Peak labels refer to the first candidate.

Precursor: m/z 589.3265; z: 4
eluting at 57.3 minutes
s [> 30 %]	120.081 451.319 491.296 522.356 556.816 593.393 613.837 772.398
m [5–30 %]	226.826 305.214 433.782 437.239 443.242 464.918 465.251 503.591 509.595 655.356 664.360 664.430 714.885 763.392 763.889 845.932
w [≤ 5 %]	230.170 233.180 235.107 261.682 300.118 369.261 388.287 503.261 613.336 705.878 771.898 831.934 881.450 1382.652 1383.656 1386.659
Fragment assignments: y1 (451.319) | y2 (522.356) | y2++ (261.682) | y3 (593.393) | y4 (664.430) | b1++ (369.261) | b2++ (433.782) | b3++ (491.296) | b4++ (556.816) | b5++ (613.837) | b6++ (664.360) | b7++ (714.885) | b8++ (772.398) | b9++ (845.932) | b10++ (881.450) | b6-H2O++ (655.356) | b7-H2O++ (705.878) | b8-H2O++ (763.392) | b8-NH3++ (763.889) | F immonium (120.081) | intact tag (305.214)
Possible sequences: {"(tmtpro)-K(tmtpro)EDMNTTDFAAAK(tmtpro)": 0.99}
PTMs: a TMTpro tag on the N-terminus, a TMTpro tag on K1 and a TMTpro tag on K13
Molecular formula: C84[13C]21H171N19[15N]6O32S
Calculated mass: 2353.2769 Da
Precursor mass error: -0.0 ppm
Backbone bonds with an ion: 12 of 12
Source protein: Uncharacterized protein (Bd2030, Q6MLI0)
Protein positions: 241-253
Observed mass: 2353.277 Da
Stretches of unproven order: none

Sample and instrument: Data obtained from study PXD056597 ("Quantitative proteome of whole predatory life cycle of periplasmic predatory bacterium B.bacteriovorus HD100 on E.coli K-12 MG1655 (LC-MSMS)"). The sample is from Bdellovibrio bacteriovorus HD100. Experimental condition: strain: HD100 and K-12 MG1655; material: cell pellet; genotype: wild type; medium: Ca/HEPES buffer. Digestion of the proteins employed trypsin. Note that the instrument was Orbitrap Fusion Lumos.